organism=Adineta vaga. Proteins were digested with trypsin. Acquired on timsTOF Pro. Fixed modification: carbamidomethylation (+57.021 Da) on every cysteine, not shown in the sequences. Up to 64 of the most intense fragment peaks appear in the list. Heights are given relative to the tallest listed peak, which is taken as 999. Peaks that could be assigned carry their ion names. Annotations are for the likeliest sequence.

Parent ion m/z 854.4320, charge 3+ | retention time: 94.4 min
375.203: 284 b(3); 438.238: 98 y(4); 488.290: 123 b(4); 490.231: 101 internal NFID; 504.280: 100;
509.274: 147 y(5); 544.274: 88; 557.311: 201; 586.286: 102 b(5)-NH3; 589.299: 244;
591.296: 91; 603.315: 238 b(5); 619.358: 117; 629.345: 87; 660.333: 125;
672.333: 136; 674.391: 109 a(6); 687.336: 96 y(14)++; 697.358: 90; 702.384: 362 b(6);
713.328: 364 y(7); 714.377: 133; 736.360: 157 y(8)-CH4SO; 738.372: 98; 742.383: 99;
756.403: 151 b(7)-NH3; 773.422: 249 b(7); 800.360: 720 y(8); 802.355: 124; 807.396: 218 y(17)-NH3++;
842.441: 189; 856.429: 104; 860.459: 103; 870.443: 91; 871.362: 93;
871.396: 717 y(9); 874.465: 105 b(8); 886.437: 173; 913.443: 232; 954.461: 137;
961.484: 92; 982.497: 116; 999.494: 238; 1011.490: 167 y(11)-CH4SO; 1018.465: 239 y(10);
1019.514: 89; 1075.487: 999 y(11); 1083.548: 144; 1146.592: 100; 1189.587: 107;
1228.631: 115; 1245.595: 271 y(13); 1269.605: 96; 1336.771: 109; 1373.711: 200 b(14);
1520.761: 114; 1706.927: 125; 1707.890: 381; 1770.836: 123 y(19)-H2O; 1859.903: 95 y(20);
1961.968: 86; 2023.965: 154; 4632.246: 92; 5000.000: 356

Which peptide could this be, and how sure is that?
LNFIDVATGSLGQGLGFASGM(+15.99)AYAGK
Estimated confidence: secure, 99%